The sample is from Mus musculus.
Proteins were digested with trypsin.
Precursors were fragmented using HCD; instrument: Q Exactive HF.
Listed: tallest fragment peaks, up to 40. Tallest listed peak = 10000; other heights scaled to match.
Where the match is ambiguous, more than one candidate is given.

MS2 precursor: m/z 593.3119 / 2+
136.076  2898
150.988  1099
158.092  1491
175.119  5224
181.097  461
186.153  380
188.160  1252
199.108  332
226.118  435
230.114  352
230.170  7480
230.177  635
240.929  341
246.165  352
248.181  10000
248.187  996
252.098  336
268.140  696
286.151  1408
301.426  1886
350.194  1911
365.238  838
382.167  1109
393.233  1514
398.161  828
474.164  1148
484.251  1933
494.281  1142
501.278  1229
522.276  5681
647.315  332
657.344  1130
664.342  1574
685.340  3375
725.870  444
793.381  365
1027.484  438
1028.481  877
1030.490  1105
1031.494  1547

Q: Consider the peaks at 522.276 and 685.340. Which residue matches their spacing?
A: A difference of 163.064 is observed; it matches tyrosine (Y), residue mass 163.063.

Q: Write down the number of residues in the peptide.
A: The peptide has 7 residues.

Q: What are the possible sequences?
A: {"(tmt)-YEYPTQR": 0.98}

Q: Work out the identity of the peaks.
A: [(136.076, "immonium Y"), (158.092, "y1-NH3"), (175.119, "y1"), (181.097, "internal-PT-H2O"), (199.108, "internal-PT"), (230.114, "internal-TQ"), (230.170, "intact tag"), (286.151, "y2-NH3"), (365.238, "a1"), (393.233, "b1"), (484.251, "y4-NH3"), (494.281, "a2"), (501.278, "y4"), (522.276, "b2"), (647.315, "y5-NH3"), (657.344, "a3"), (664.342, "y5"), (685.340, "b3"), (793.381, "y6")]

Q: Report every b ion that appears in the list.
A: b1, b2 and b3.